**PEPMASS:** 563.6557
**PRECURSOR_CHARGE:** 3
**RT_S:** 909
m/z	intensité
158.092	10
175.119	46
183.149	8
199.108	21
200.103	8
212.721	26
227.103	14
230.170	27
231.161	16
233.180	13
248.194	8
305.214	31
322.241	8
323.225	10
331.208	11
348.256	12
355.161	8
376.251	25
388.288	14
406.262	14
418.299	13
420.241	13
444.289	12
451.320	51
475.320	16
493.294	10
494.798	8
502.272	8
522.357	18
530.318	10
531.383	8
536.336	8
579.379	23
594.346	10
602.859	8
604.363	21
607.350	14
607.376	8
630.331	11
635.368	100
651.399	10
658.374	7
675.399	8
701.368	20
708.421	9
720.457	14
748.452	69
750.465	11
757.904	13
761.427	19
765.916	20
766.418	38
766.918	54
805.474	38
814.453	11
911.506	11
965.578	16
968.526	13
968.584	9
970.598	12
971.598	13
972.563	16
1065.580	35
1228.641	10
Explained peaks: 175.119 y1 +R, 502.272 y4 +QAQ, 630.331 y5 +Q, 701.368 y6 +A, 814.453 y7 +L, 911.506 y8 +P, 968.526 y9 +G, 1065.580 y10 +P, 1228.641 y11 +Y, 231.161 b1++ +(tmtpro)-R, 494.798 b6++, 530.318 b7++ +A, 594.346 b8++ +Q, 658.374 b9++ +Q, 158.092 y1-NH3, 607.350 b2-NH3, 761.427 b4-NH3, 305.214 whole tag
First choice: (tmtpro)-RYPGPLAQQAQR
Est. probability: 0.99
Precursor error: +0.6 ppm | Backbone bonds with an ion: 10 of 11 | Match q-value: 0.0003 | Neutral mass: 1687.945 Da | Residues the ladder does not order: A10-Q11

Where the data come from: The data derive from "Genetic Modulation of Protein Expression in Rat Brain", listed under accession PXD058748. The sample was taken from Rattus norvegicus. Proteins were cut into peptides with trypsin. Instrument: Orbitrap Fusion (fragmentation by HCD).